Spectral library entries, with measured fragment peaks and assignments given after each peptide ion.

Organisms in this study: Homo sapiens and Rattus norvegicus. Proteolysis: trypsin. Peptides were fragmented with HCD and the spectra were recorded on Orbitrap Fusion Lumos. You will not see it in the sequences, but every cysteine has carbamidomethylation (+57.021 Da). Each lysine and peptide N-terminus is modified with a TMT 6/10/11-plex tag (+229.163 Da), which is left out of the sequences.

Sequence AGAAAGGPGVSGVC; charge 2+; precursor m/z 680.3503
110.07 5
133.04 13 Imm-C(cam)
155.08 11 int. GP
162.02 16
176.16 5
178.05 6
178.34 5
179.05 86 y1
186.15 4
188.16 5
212.10 6 int. GGP
226.16 10
230.17 65 cleaved tag
235.12 5
244.13 4 int. GVS
248.18 29
273.21 4 a1
278.12 12 y2
281.13 4
284.07 4
286.18 7
301.21 8 b1
314.69 13
323.17 6
329.24 4
343.20 12 int. VSGV
358.23 6 b2
362.21 9
375.08 5
376.28 18
390.20 14
401.27 7 a3
411.23 4
429.27 21 b3
433.30 9
446.77 8
469.06 4
472.31 7 a4
500.31 37 b4
505.32 6
543.35 6 a5
548.33 4
553.27 4
571.34 30 b5
575.31 10
604.39 8
628.37 32 b6
657.39 7 a7
685.39 100 b7
755.33 20
770.41 4
806.45 4
811.47 6 a9
839.46 53 b9
854.40 4
899.46 4
910.54 10 a10
938.53 7 b10
969.52 4
983.44 4
1025.57 5 b11
1082.59 5 b12
1200.59 5
1201.58 13
Estimated confidence: 99%